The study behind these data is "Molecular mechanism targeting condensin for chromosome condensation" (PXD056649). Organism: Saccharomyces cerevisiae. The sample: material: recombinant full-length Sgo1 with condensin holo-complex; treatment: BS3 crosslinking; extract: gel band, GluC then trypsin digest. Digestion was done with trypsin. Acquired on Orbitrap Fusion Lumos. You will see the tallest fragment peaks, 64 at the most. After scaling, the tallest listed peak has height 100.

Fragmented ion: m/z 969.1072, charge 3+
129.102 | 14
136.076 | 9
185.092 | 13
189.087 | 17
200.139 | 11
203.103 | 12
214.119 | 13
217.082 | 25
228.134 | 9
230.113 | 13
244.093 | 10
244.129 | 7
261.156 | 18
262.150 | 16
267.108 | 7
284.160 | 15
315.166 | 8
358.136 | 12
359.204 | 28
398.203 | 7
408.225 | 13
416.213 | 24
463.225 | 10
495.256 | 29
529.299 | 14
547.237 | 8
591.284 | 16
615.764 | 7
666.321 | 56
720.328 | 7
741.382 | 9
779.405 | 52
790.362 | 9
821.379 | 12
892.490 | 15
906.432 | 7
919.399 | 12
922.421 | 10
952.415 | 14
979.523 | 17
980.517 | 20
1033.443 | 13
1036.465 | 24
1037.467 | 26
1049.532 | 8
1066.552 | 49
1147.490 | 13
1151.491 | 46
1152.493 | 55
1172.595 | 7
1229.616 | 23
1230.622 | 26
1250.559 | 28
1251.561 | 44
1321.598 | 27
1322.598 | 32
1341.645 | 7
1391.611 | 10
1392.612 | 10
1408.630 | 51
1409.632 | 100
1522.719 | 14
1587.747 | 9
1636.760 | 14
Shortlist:
#1 SETQTKDENNTANDQYSSILGNSFNK	99%
Theoretical neutral mass: 2904.3010 Da
Share of listed intensity explained: 47%
Backbone bonds with an ion: 16 of 25
Protein: Condensin complex subunit 3 (YCG1, Q06680)
Location: 911-936
Explained peaks: 129.102 y1-H2O; 136.076 imm Y; 189.087 a2; 217.082 b2; 230.113 internal-TQ; 244.093 internal-EN; 244.129 y2-NH3; 261.156 y2; 358.136 internal-ENN; 408.225 y3; 495.256 y4; 547.237 b5; 591.284 y5-H2O; 615.764 b11-H2O^2; 666.321 y6; 779.405 y7; 790.362 b7; 892.490 y8; 919.399 b8; 979.523 y9; 1033.443 b9; 1049.532 y10-NH3; 1066.552 y10; 1147.490 b10; 1229.616 y11; 1230.622 y11 M+1; 1409.632 y25^2